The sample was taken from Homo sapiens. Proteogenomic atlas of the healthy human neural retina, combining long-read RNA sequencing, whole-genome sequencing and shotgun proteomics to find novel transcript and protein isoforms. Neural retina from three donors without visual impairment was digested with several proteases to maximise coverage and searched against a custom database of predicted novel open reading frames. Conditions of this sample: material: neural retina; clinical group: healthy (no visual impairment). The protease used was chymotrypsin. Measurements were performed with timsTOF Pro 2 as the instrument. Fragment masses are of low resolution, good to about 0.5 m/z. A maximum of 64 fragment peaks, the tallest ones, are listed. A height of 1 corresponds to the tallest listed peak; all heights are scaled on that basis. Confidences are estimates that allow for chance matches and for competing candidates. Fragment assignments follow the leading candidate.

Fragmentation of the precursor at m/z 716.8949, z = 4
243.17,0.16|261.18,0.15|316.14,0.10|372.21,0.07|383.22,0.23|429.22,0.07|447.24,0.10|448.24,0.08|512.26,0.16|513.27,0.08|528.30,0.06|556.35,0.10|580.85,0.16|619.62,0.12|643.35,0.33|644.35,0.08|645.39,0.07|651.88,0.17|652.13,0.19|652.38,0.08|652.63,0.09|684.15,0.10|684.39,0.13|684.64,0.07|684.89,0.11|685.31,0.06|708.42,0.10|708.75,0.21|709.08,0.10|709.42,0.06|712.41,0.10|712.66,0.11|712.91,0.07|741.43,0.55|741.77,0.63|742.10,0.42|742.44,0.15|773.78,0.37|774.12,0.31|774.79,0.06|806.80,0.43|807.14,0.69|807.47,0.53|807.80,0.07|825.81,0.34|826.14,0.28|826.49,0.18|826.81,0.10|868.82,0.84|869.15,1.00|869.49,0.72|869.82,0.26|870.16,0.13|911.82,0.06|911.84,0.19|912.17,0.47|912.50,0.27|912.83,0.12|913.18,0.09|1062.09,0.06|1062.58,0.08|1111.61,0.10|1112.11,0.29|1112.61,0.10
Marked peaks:
243.17: y2-H2O+
261.18: y2+
372.21: y3-H2O+
429.22: y4-H2O+
447.24: y4+
643.35: y6+
644.35: y6+ 13C
708.75: b20+++
712.66: prec-H2O++++
741.77: b21+++
742.10: y21+++ or y7+
807.14: b23+++
825.81: b24+++ or b15-H2O++
869.15: b25+++
912.17: b26+++
1062.58: b20++
1111.61: b21++
1112.61: y21++
Proposed peptide: GNDKLIKEGDIVKRTGAIVDVPVGEEL 0.90
Modifications: none
Molecular formula: C125H214N34O42
Calculated monoisotopic mass: 2863.5655 Da
Cleavages seen: 6 of 26
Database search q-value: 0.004
Protein match: ATP synthase F(1) complex subunit alpha, mitochondrial (ATP5F1A, P25705)
Location: 120-146
Observed mass: 2863.550 Da
Residues the ladder does not order: G1-I6, K7-D20, P22-V23, G24-E25